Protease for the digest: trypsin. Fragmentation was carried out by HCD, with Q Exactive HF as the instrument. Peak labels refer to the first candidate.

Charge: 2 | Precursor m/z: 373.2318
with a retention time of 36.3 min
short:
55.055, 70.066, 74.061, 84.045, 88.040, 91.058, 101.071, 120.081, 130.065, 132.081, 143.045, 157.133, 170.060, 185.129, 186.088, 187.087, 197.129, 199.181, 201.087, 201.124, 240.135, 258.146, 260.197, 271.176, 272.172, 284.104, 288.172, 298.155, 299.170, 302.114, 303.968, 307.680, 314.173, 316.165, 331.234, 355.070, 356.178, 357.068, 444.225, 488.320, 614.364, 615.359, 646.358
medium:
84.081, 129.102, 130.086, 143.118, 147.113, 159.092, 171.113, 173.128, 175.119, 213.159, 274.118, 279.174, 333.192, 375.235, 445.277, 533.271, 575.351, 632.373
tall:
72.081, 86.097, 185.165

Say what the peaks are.
175.119: y1+, 375.235: y3+, 488.320: y4+, 575.351: y5+, 632.373: y6+, 171.113: b2+, 258.146: b3+, 271.176: y2-NH3+, 279.174: y5-H2O++, 614.364: y6-H2O+, 240.135: b3-H2O+, 143.118: a2+, 173.128: int SL-CO, 201.124: int SL, 86.097: immonium L/I

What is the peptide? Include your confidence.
{"LGSLSLR": "98%"}

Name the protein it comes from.
Dystrophin (Dmd, P11531), residues 2187 to 2193 (not unique: other genes encoding it, 1).